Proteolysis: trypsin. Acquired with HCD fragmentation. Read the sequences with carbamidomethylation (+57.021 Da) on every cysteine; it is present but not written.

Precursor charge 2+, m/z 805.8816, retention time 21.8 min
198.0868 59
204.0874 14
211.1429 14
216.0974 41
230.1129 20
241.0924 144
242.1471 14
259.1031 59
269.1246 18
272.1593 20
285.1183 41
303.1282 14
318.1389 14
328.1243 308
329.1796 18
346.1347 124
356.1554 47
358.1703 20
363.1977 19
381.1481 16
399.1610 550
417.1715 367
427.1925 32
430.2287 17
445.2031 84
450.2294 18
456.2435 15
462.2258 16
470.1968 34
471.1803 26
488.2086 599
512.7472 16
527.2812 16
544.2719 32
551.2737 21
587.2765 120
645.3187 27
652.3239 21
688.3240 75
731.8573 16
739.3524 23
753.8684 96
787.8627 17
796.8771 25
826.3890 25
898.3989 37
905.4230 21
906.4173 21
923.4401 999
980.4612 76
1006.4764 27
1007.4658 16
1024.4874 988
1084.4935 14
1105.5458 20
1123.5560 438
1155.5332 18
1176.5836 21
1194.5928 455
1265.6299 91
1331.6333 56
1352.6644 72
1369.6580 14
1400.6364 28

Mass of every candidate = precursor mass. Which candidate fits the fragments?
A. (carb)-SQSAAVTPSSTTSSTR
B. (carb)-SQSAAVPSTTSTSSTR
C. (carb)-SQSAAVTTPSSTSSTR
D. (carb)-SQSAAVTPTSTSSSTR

A
Ion types: b and y; matched: 20 for A, 15 for B, 17 for C and 17 for D.

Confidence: almost certain, 99%
Ions assigned:
923.4401,y(9)
1024.4874,y(10)
488.2086,b(5)
399.1610,b(4)-H2O
1194.5928,y(12)
1123.5560,y(11)
417.1715,b(4)
328.1243,b(3)-H2O
241.0924,b(2)-H2O
346.1347,b(3)
587.2765,b(6)
1265.6299,y(13)
688.3240,b(7)
1352.6644,y(14)
259.1031,b(2)
198.0868,int. QS-H2O
216.0974,int. QS
470.1968,b(5)-H2O
1006.4764,y(10)-H2O
471.1803,b(5)-NH3
826.3890,y(8)
796.8771,parent-H2O++
739.3524,y(7)
906.4173,y(9)-NH3
1176.5836,y(12)-H2O
551.2737,y(5)
652.3239,y(6)
905.4230,y(9)-H2O
272.1593,int. AVT
358.1703,int. QSAA
230.1129,int. SAA
1105.5458,y(11)-H2O
363.1977,y(3)
450.2294,y(4)
329.1796,int. SAAV
1007.4658,y(10)-NH3
731.8573,y(15)-H2O++
512.7472,y(10)++
462.2258,y(9)++
318.1389,a(3)
242.1471,int. AAV